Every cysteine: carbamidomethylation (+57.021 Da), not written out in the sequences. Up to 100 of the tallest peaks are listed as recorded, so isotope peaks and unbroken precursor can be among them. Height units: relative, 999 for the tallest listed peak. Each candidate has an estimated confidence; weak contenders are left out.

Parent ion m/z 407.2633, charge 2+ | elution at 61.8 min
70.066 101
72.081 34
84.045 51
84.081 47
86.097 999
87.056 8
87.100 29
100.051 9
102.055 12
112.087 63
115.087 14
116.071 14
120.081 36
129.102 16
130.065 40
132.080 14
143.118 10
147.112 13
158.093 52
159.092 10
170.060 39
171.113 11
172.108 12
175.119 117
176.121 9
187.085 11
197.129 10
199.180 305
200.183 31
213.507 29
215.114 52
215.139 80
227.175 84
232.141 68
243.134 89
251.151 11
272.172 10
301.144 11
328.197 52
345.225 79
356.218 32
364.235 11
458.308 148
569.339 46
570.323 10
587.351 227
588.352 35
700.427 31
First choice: LLEILGR
Estimated probability: 65%
Not ruled out: ILEIIGR (confidence 30%)
I/L variants: identical fragment masses.
Marked peaks (first sequence):
imm E-H2O 84.045
imm L/I 86.097
imm L/I 13C 87.100
imm E 102.055
imm R-NH3 112.087
int(LG-CO) 143.118
y1-NH3 158.093
int(LG) 171.113
y1 175.119
y1 13C 176.121
a2 199.180
a2 13C 200.183
y2-NH3 215.114
int(LE-CO) 215.139
b2 227.175
y2 232.141
int(LE) 243.134
y3-NH3 328.197
y3 345.225
b3 356.218
y4 458.308
y5-H2O 569.339
y5-NH3 570.323
y5 587.351
y5 13C 588.352
y6 700.427

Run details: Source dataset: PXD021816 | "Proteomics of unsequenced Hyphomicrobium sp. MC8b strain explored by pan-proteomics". Sample: Hyphomicrobium sp. MC8b. Sample conditions: strain: MC8b; material: cells; medium: mineral minimal medium; time: exponential phase; genome: PRJEB40967. Protease used: trypsin. Source instrument: Q Exactive HF.